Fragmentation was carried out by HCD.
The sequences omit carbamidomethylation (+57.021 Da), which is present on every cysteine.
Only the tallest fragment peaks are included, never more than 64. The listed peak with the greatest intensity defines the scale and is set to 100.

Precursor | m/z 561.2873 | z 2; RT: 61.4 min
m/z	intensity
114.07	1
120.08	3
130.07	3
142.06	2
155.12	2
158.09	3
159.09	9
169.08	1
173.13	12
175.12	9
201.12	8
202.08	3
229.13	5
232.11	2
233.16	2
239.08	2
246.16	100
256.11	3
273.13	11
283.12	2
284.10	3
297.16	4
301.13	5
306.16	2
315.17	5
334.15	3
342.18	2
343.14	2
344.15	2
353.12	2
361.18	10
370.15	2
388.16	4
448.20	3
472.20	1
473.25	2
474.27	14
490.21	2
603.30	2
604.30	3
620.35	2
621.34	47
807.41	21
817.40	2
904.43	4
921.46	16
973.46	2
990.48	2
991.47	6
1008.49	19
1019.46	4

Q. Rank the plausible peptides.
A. ISNWFIN(+0.98)AR
Match confidence: 0.90

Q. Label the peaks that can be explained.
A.
120.08: imm F
158.09: y1-NH3
159.09: imm W
173.13: a2
175.12: y1
201.12: b2
202.08: internal SN
229.13: y2-NH3
246.16: y2
273.13: internal NW-CO
297.16: b3-H2O
301.13: internal NW
306.16: internal WF-CO
315.17: b3
334.15: internal WF
344.15: y3-NH3
361.18: y3
370.15: internal SNW-H2O
388.16: internal SNW
448.20: internal NWF
474.27: y4
604.30: y5-NH3
621.34: y5
807.41: y6
904.43: y7-NH3
921.46: y7
990.48: y8-H2O
991.47: y8-NH3
1008.49: y8

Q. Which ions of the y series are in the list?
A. y1, y2, y3, y4, y5, y6, y7 and y8.